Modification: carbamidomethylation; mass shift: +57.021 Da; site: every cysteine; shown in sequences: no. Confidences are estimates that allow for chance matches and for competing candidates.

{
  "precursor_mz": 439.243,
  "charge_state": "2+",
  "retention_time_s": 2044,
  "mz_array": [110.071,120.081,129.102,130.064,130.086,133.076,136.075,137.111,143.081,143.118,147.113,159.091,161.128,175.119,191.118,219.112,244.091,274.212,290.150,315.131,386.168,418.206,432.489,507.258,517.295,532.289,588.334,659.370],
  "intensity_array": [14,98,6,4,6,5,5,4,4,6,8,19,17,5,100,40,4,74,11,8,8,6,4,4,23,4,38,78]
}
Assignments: no ion series assigned
Proposed peptides: unidentified

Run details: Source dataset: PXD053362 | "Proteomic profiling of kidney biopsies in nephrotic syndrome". Taxonomy: Homo sapiens. Conditions of this sample: material: laser-microdissected kidney biopsy tissue (FFPE); clinical group: idiopathic nephrotic syndrome. Digested with trypsin. The spectra come from Orbitrap Exploris 480, and fragmentation was by HCD.